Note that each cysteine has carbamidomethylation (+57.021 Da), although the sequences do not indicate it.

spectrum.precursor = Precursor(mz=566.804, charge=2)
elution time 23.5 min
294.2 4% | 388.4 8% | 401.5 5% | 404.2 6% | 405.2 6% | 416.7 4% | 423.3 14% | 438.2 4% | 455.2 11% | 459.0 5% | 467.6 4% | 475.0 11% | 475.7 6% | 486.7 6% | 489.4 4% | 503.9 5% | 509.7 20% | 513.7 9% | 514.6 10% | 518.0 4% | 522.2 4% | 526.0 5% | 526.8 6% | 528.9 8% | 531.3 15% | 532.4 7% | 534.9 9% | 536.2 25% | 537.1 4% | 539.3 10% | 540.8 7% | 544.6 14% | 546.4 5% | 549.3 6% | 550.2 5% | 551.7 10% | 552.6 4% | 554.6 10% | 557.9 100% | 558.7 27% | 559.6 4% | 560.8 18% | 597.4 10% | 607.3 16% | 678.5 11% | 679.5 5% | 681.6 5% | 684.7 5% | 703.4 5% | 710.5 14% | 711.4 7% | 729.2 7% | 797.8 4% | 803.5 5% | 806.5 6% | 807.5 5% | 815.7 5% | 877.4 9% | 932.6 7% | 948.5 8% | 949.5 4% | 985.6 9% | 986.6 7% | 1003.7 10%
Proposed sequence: LAAAQAALEM(ox)K, confident, 99%
Formula: C48H85N13O16S
Matched intensity: 44%
Order not fixed by the main ion series: L1-A2, M10-K11
Labelled peaks:
| m/z | ion |
|---|---|
| 557.9 | p-H2O 2+ |
| 536.2 | y4 |
| 607.3 | y5 |
| 710.5 | b8 |
| 423.3 | y3 |
| 475.0 | y9 2+ |
| 455.2 | b5 |
| 678.5 | y6 |
| 597.4 | b7 |
| 877.4 | y8 |
| 948.5 | y9 |
| 711.4 | b8 isotope |
| 405.2 | y3-H2O |
| 806.5 | y7 |
| 679.5 | y6 isotope |
| 294.2 | y2 |
| 949.5 | y9 isotope |
| 438.2 | b5-NH3 |
| 537.1 | y4 isotope |

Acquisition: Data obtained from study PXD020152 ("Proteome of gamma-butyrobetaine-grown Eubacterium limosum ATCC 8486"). Sample origin: Eubacterium limosum. Experimental condition: strain: ATCC 8486; genome: CP019962.1; material: cells; treatment: gamma-butyrobetaine as growth substrate; dose: 50 mM; medium: defined anaerobic low salt medium. enzyme=trypsin. The instrument was Orbitrap Fusion. Fragments were measured at unit resolution, so match them within 0.5 m/z.